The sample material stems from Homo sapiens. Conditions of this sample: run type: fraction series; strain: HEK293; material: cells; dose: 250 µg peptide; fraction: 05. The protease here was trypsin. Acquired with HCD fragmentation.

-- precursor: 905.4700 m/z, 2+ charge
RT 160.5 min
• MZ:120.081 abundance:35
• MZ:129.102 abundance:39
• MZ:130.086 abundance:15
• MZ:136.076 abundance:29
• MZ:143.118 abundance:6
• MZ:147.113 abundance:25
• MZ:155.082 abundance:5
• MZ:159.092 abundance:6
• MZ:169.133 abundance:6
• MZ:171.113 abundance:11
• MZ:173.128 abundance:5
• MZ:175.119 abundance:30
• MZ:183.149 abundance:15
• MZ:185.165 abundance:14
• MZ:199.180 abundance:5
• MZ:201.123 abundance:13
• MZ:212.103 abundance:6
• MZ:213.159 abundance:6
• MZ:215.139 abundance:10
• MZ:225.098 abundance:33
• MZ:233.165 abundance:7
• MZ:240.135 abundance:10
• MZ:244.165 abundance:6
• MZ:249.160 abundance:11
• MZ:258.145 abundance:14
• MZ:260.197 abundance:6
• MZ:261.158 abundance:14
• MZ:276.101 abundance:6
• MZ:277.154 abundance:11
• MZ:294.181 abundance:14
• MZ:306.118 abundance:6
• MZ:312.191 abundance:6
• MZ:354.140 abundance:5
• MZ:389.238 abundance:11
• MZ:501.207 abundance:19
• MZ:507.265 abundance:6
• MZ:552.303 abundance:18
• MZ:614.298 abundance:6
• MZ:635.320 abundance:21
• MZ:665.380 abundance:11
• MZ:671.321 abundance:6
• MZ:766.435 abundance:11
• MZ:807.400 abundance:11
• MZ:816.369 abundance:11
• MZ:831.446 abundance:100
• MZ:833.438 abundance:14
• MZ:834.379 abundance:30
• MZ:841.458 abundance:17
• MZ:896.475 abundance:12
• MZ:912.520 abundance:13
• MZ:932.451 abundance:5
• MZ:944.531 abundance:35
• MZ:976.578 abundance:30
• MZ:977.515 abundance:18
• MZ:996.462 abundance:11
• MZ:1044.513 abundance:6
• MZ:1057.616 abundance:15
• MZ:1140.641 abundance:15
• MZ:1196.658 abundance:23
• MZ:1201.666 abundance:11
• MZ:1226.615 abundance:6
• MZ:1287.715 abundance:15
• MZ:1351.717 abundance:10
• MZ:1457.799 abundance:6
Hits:
- HSQ(deam)FIGYPITLYLEK: 0.50
- HSQ(deam)FLGYPITLYLEK: 0.50
Leucine and isoleucine cannot be told apart here.
Matched peaks for the first candidate: 120.08 Imm-F, 129.10 y1-H2O, 130.09 y1-NH3, 136.08 Imm-Y, 147.11 y1, 225.10 b2, 258.15 y2-H2O, 294.18 int(PIT-H2O), 312.19 int(PIT), 354.14 b3, 389.24 y3, 501.21 b4, 552.30 y4, 614.30 b5, 665.38 y5, 671.32 b6, 766.44 y6, 816.37 b7-H2O, 834.38 b7, 896.48 prec-H2O++, 976.58 y8, 1044.51 b9, 1196.66 y10